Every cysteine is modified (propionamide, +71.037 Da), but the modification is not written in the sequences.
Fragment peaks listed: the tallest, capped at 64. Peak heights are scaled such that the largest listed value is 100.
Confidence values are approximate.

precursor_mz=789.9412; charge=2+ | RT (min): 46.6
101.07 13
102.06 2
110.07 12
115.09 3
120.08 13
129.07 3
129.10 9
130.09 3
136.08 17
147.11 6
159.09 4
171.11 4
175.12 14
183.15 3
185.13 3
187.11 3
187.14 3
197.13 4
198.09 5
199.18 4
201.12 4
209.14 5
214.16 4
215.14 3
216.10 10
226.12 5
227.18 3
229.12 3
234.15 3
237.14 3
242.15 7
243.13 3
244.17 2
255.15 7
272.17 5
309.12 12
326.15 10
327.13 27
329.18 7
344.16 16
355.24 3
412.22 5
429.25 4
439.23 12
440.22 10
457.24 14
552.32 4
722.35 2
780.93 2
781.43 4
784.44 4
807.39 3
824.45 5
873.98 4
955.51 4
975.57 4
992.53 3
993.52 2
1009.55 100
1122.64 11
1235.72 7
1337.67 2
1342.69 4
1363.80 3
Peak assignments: y1 +R = 175.12; y6 = 784.44; y8 +PQ = 1009.55; y9 +I = 1122.64; y10 +L = 1235.72; b2 +QS = 216.10; b3 +Q = 344.16; b4 +L = 457.24; y8-17 = 992.53; b2-18 = 198.09; b3-18 = 326.15; b3-17 = 327.13; b4-18 = 439.23; b4-17 = 440.22; b5-18 = 552.32; a1 = 101.07; a4 = 429.25; precursor-18^2+ = 780.93; internal LI-28 = 199.18; internal QL-28 = 214.16; internal PQ = 226.12; internal LI = 227.18; internal QL = 242.15; internal SQL = 329.18; internal QLI = 355.24; internal PQFSYV = 722.35; imm F = 120.08; imm Y = 136.08; precursor-18^2+ M+1 = 781.43
Proposed peptide: QSQLIPQFSYVIR (99%)
Elemental formula: C73H115N19O20
Theoretical neutral mass: 1577.8566 Da
Cleavages seen: 6 of 12
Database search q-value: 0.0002
Order taken from the database: Q1-S2, P6-Q7, F8-I12

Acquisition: Digest: trypsin. Measured on Q Exactive.